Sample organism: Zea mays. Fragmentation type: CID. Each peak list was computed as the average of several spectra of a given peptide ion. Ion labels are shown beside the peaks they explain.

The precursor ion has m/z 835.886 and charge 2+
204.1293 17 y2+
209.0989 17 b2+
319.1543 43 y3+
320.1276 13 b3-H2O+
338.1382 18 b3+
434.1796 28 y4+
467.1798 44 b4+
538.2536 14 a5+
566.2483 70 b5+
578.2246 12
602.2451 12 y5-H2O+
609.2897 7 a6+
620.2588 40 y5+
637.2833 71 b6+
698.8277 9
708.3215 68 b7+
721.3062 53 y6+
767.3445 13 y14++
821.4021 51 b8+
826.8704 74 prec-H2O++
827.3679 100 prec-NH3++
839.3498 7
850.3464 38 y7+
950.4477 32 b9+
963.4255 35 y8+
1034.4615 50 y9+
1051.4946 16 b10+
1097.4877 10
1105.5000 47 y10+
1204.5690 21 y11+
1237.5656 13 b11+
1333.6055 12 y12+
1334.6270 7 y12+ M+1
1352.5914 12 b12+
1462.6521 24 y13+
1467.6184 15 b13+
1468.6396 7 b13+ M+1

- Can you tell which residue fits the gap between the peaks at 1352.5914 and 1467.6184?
  The separation is 115.0270, consistent with asparagine (N) with deamidation at residue mass 115.0269.

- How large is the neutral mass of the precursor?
  It is 1669.757 Da, since (m/z − 1.00728) × 2 gives that value.

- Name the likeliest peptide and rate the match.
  {"HAEEVAALETWDN[+0.9840]GK": "99%"}